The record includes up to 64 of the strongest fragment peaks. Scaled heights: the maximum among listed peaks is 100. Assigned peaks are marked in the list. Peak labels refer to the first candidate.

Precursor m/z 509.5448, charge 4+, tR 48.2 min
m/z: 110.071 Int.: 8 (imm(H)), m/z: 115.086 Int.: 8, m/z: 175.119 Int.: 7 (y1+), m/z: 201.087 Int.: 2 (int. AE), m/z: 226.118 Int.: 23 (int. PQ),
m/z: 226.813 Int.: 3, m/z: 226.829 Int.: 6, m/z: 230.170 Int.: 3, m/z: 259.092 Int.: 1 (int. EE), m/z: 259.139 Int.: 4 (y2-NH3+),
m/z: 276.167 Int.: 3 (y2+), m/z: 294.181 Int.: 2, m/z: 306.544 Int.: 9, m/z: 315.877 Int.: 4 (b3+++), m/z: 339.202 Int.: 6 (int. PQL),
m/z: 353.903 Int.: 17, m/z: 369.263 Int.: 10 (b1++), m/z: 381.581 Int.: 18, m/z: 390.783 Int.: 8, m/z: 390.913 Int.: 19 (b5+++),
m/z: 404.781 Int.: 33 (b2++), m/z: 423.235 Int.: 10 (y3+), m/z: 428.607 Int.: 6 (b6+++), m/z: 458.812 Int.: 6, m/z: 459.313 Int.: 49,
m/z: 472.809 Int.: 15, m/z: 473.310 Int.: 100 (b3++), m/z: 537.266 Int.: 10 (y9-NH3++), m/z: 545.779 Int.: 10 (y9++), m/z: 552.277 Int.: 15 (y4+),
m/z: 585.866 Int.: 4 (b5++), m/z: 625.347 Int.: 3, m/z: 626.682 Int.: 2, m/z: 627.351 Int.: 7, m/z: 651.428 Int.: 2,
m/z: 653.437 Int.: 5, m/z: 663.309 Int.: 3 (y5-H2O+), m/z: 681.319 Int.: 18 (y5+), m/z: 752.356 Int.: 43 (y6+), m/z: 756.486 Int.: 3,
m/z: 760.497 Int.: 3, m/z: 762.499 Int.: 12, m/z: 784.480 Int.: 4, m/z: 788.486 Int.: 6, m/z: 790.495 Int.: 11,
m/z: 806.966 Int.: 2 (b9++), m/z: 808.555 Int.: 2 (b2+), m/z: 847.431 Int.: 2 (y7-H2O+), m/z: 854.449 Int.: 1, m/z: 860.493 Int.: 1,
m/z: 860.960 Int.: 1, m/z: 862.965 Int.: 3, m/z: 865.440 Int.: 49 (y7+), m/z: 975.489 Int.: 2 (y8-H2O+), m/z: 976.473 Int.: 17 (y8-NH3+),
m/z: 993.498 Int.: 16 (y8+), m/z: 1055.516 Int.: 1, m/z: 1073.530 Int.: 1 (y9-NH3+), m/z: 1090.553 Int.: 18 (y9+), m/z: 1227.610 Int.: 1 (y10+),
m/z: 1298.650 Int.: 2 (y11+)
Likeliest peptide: [TMTpro]-K[TMTpro]AHPQLAEEFTR
Confidence: 0.99
Other candidates: none found
Formula: C79[13C]14H149N21[15N]4O25 | Error: -0.3 ppm | Matched intensity: 68% | Cleavages seen: 11 of 11 | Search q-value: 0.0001 | Stretches of unproven order: none

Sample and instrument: The proteins had been digested by trypsin. The instrument in this experiment was Orbitrap Fusion Lumos.